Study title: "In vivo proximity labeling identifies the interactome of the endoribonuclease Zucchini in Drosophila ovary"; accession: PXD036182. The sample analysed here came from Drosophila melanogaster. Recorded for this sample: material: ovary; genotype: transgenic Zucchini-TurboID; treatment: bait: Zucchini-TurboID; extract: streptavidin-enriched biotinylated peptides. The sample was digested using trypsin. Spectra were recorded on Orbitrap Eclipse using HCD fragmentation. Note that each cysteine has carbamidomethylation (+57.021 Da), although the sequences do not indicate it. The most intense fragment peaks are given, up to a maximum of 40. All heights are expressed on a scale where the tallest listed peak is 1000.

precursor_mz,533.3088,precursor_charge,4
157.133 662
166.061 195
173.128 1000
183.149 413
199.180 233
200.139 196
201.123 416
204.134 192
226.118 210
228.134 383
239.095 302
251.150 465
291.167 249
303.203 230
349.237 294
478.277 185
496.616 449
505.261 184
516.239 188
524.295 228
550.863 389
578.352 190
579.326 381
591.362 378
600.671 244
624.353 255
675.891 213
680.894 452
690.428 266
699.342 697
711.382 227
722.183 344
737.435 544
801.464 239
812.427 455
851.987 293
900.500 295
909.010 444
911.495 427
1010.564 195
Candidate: LSINTQLLARVDMLMKVGK, secure
Modified residues: none
Calculated monoisotopic mass: 2129.2065 Da
Error: -0.2 ppm
Intensity explained: 32%
Bonds covered: 9 of 18
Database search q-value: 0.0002
From protein: Probable dimethyladenosine transferase (CG11837, Q9VAQ5)
Protein's organism: Drosophila melanogaster
Identified fragments: 173.128 [a(2)] | 201.123 [b(2)] | 204.134 [y(2)] | 303.203 [y(3)] | 624.353 [y(11)++] | 680.894 [y(12)++] | 737.435 [y(13)++] | 801.464 [y(14)++] | 851.987 [y(15)++] | 900.500 [y(16)-NH3++] | 909.010 [y(16)++]